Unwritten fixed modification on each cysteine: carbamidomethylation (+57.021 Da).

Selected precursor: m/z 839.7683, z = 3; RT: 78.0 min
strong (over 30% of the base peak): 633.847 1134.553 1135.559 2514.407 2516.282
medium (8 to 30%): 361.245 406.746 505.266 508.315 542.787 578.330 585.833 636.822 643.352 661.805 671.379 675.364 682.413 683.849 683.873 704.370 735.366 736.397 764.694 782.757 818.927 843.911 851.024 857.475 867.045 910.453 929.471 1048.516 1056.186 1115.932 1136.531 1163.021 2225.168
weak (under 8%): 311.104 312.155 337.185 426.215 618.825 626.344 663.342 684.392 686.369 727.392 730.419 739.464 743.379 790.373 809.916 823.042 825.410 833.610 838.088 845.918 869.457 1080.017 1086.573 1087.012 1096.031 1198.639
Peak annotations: 361.245 is y_3 +ITK, 508.315 is y_4 +F, 671.379 is y_5 +Y, 1134.553 is y_10, 686.369 is b_6, 542.787 is b_10++, 1135.559 is b_21++, 910.453 is b_8-H2O, 505.266 is b_9-H2O++, 633.847 is b_12-H2O++, 683.873 is b_13-NH3++, 727.392 is b_14-NH3++
Best hit: ESELKVNQVGLSVSGGFDYFITK 90%
Mods: none
Chemical formula: C114H177N27O37
Error: +1.3 ppm
Bond coverage: 7 of 22
Taxon: Flavobacterium johnsoniae
Stretches of unproven order: E1-V6, N7-G10, L11-V13, S14-D18, T22-K23

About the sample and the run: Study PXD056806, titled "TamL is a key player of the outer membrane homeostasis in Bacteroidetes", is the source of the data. Organism(s): Flavobacterium johnsoniae. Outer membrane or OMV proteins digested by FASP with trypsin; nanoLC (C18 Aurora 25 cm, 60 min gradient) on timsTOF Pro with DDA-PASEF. Digestion was done with trypsin. MS instrument: timsTOF Pro.